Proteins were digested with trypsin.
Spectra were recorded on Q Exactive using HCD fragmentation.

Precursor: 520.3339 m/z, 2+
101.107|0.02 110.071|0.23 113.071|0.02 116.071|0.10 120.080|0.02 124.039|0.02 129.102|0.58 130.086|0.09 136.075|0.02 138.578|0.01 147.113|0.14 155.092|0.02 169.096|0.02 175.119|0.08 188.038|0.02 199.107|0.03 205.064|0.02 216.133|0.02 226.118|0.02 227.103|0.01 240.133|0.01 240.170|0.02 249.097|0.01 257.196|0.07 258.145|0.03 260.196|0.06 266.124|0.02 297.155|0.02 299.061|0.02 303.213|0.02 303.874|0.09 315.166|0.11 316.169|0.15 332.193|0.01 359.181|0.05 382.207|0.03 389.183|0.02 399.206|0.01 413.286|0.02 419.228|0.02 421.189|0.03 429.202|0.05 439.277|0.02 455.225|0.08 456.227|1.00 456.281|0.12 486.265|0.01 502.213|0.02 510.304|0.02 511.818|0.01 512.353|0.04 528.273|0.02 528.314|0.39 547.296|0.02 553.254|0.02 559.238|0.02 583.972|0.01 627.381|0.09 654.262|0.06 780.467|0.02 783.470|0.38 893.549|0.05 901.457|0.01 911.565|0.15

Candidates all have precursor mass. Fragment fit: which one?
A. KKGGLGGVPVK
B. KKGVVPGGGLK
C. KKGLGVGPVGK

Option B, KKGVVPGGGLK. Matched b and y ions stand at 6 for A, 13 for B and 6 for C.

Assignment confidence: 99%
Peak annotations: 101.107 is a1; 129.102 is y1-18; 130.086 is y1-17; 147.113 is y1; 216.133 is y5^2; 240.170 is b2-17; 257.196 is b2; 260.196 is y2; 382.207 is internal PGGGL; 413.286 is b4; 456.281 is y10^2; 511.818 is precursor-17^2; 512.353 is b5; 528.314 is y6; 627.381 is y7; 780.467 is b9; 783.470 is y9; 893.549 is b10; 911.565 is y10